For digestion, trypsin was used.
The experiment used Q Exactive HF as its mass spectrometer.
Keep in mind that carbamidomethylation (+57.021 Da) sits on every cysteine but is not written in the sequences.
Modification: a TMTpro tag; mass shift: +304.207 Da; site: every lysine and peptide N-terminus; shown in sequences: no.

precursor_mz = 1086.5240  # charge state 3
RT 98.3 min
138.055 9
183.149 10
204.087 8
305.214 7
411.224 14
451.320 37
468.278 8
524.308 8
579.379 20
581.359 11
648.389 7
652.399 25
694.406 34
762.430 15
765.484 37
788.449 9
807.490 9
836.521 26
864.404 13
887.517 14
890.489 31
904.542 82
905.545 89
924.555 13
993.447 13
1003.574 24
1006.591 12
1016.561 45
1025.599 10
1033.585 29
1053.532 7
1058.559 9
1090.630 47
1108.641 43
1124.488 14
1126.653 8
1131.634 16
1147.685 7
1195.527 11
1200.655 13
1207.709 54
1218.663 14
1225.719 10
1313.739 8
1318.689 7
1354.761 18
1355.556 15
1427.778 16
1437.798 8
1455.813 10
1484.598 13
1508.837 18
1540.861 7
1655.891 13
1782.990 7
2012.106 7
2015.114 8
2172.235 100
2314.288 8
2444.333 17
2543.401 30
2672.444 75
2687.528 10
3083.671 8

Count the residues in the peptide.
The peptide is 25 residues long.

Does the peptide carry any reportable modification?
No, there is none to report.

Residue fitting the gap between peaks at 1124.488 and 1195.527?
A difference of 71.039 is observed; it matches alanine (A), residue mass 71.037.

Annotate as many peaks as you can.
tag ion at 305.21, b_3 at 648.39, b_4 at 762.43, y_7 at 864.40, b_5 at 890.49, y_8 at 993.45, b_6 at 1003.57, y_9 at 1124.49, b_7 at 1131.63, y_10 at 1195.53, b_8-H2O at 1200.66, b_8 at 1218.66, b_9-H2O at 1313.74, y_11 at 1355.56, y_12 at 1484.60

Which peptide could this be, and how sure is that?
  ETLNQLQSLQNSLECAMETTEEQTR (99%)
Probably mixed in: YIAIASTTVETAEPEKEVEPALELLEPIDQK/4 at m/z 1085.61, with y_1 at 451.32, y_2 at 579.38, b_2 at 581.36, b_3 at 652.40, y_3 at 694.41, b_4 at 765.48, y_4 at 807.49, b_5 at 836.52, y_5 at 904.54, y_6 at 1033.59